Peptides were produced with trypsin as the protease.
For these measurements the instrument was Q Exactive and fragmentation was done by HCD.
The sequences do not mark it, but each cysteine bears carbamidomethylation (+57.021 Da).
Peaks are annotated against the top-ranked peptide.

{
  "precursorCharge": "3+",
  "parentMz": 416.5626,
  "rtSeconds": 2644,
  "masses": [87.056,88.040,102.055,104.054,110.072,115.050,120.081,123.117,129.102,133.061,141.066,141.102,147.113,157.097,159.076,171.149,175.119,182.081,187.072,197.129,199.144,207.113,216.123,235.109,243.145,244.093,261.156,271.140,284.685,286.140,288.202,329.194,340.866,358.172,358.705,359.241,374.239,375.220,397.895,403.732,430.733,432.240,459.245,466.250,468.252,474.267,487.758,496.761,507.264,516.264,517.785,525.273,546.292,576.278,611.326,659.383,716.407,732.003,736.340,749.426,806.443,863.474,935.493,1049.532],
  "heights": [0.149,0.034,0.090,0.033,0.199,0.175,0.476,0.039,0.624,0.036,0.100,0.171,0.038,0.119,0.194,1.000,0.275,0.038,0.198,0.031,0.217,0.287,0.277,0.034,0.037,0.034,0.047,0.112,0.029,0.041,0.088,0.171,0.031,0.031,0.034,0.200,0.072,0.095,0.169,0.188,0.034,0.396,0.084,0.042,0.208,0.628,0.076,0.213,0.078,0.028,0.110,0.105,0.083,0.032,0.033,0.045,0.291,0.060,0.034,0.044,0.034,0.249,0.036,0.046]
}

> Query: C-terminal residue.
R, that is, arginine.

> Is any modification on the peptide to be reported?
Yes, the following: a diglycine remnant of ubiquitin on K6.

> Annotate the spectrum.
{"175.119": "y1 +R", "288.202": "y2 +L", "359.241": "y3 +A", "474.267": "y4 +D", "716.407": "y5 +K(gg)", "358.705": "y5^2+", "863.474": "y6 +F", "432.240": "y6^2+", "496.761": "y7^2+ +E", "1049.532": "y8 +G", "525.273": "y8^2+", "199.144": "b2 +VV", "487.758": "y7-H2O^2+", "516.264": "y8-H2O^2+", "171.149": "a2", "129.102": "int(VG-CO)", "157.097": "int(VG)", "159.076": "int(GE-CO)", "187.072": "int(GE)", "286.140": "int(VGE)", "358.172": "int(K(gg)D)", "576.278": "int(GEFK(gg))", "88.040": "imm. D", "102.055": "imm. E", "120.081": "imm. F"}

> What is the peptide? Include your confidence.
  VVGEFK(gg)DALR [99%]

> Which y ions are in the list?
y1, y2, y3, y4, y5, y6, y7 and y8.

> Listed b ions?
b2.